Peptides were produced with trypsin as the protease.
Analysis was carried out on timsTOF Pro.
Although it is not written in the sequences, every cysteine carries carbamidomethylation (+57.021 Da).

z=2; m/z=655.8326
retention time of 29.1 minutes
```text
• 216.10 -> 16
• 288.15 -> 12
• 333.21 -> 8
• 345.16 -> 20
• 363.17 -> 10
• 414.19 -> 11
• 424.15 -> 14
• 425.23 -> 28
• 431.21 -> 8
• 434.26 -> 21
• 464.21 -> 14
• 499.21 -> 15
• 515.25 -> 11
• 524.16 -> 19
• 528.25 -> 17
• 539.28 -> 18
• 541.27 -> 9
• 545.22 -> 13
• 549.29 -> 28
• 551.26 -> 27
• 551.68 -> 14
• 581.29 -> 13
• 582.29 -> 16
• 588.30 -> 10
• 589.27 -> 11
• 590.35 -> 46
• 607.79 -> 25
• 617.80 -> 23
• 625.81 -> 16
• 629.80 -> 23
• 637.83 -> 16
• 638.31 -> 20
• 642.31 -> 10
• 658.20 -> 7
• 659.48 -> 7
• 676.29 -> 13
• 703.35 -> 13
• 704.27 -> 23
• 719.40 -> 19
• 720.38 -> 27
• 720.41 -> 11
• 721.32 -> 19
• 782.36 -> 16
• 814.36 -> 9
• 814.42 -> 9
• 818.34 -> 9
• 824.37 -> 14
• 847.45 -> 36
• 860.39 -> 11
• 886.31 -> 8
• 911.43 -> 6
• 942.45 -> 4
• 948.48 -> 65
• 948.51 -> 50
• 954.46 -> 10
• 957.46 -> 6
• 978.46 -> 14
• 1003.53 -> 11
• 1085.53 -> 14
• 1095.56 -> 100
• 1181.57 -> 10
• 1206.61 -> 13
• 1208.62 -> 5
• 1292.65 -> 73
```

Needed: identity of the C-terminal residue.
Lysine, symbol K.

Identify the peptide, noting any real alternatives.
NTFTQEGVTVSK
Est. probability: 0.99
Close rivals: none

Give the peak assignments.
1095.56 y10
948.51 y9
590.35 y6
847.45 y8
434.26 y4
345.16 b3-H2O
719.40 y7
721.32 b6
539.28 y10-H2O++
216.10 b2
464.21 b4
978.46 b9
288.15 TVS internal
860.39 b8-NH3
363.17 b3
333.21 y3

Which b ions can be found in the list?
b2, b3, b4, b6 and b9.

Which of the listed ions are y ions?
y3, y4, y6, y7, y8, y9 and y10.

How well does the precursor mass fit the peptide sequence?
Theoretical m/z 655.8330; mass error -0.6 ppm.

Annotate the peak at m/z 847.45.
m/z 847.45 is labelled y8, which refers to the last 8 residues (QEGVTVSK), charge 1+.